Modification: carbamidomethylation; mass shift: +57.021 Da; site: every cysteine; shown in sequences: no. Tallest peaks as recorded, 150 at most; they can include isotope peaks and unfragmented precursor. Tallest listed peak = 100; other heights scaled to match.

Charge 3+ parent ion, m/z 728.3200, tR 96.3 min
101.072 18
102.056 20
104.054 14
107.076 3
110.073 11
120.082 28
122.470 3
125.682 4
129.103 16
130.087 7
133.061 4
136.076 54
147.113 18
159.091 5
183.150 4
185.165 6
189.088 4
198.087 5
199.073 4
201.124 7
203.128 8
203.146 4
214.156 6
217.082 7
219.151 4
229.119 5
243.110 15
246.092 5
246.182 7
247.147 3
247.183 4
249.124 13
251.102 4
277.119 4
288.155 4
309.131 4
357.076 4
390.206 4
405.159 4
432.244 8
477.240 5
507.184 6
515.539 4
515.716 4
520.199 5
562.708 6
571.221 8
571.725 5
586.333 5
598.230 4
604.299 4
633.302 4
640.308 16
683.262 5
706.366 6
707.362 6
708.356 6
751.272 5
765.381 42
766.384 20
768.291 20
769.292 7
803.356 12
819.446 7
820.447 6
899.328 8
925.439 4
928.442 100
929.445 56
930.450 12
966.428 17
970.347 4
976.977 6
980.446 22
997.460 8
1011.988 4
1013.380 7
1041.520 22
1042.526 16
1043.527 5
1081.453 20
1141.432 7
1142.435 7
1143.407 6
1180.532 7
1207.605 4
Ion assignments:
y1 +K	147.113
y2 +V	246.182
y4 +GE	432.244
y6 +FE	708.356
y7 +G	765.381
y8 +Y	928.442
y9 +I	1041.520
b3 +GNH	309.131
b7	768.291
b8 +M	899.328
b9 +N	1013.380
b9(2+)	507.184
b10 +Q	1141.432
b10(2+)	571.221
y1-H2O	129.103
y1-NH3	130.087
y11-H2O(2+)	633.302
b7-NH3	751.272
b10-NH3(2+)	562.708
int TD-CO	189.088
int TD-H2O	199.073
int EV-CO	201.124
int TD	217.082
int EV	229.119
int NQ	243.110
int NM	246.092
int FE-CO	249.124
int FE	277.119
imm Q	101.072
imm E	102.056
imm M	104.054
imm H	110.073
imm F	120.082
imm Y	136.076
b10(2+) M+1	571.725
y7 M+1	766.384
b7 M+1	769.292
y8 M+1	929.445
y8 M+2	930.450
y9 M+1	1042.526
y9 M+2	1043.527
b10 M+1	1142.435
Rank 1: GNHETDNMNQIYGFEGEVK picked at isotope +1
Confidence: fairly high
Lower-ranked matches: GNHETDNMNQ(deam)IYGFEGEVK (very low)
Modifications: none
Monoisotopic mass: 2180.9433 Da
Intensity explained: 70%
Source protein: Serine/threonine-protein phosphatase 5 (PPP5C, P53041)
Organism: Homo sapiens

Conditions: The sample derives from Homo sapiens. The sample: material: cell line. Proteolysis was carried out with trypsin. Fragmentation | HCD.